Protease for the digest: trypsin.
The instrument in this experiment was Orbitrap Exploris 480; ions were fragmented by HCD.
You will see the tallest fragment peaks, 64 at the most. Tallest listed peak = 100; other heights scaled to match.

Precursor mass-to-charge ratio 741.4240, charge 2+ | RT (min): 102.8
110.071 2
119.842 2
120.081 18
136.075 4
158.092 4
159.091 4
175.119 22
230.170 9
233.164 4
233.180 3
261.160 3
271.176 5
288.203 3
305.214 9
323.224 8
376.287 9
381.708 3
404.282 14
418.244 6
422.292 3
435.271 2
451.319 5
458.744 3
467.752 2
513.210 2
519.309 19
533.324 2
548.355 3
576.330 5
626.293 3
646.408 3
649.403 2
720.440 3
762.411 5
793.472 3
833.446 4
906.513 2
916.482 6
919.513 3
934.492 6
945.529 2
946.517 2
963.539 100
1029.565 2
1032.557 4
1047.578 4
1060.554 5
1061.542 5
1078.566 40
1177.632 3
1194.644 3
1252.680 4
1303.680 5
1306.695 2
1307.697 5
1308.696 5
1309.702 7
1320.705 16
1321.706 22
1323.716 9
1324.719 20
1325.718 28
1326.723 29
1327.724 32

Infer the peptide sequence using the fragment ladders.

Precursor neutral mass is 1480.833 Da (m/z 741.4240, charge state 2+).

y ladder, read from the C-terminal end, beginning with water plus a proton (19.018):
y1 175.119: +156.101 = R
y2 288.203: +113.084 = L/I
y3 435.271: +147.068 = F
y4 548.355: +113.084 = L/I
y5 649.403: +101.048 = T
y6 720.440: +71.037 = A
y7 906.513: +186.073 = W
y8 963.539: +57.026 = G
y9 1078.566: +115.027 = a mass that would fit D
Remainder from the last y ion to MH+: 403.27 = V with the terminal +304.21

Here is the b series, read from the N-terminus and starting from a proton (1.007):
b1 404.282: +403.275 = V with the terminal +304.21
b2 519.309: +115.027 = a mass that would fit D
b3 576.330: +57.021 = G
b4 762.411: +186.081 = W
b5 833.446: +71.035 = A
b6 934.492: +101.046 = T
b7 1047.578: +113.086 = L/I
b8 1194.644: +147.066 = F
Mass difference, last b ion to MH+ minus H2O: 269.19 = a gap that may be L/I + R (this step gives no order)

That gives (tmtpro)-V{115.027}GWATLFLR; these steps do not settle the rest. Mass does not tell L from I, so L stands for either.

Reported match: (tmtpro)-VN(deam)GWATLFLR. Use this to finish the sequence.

115.027 Da is N(deam), whose residues add up to 115.027.
Calculated mass 1480.836 Da; observed 1480.833 Da.

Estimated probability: 0.99
Assignments:
ion	m/z
y8	963.539
y9	1078.566
y1	175.119
b2	519.309
Imm-F	120.081
b1	404.282
a1	376.287
whole tag	305.214
b6	934.492
b6-H2O	916.482
y3-NH3	418.244
y9-H2O	1060.554
y9-NH3	1061.542
y2-NH3	271.176
b4	762.411
b3	576.330
y1-NH3	158.092
Imm-W	159.091
internal-LF-CO	233.164
b7	1047.578
b5	833.446
internal-LF	261.160
y4	548.355
y2	288.203
b8	1194.644
y6	720.440
y5	649.403
y8-H2O	945.529
y7	906.513
y3	435.271
b7-H2O	1029.565
y8-NH3	946.517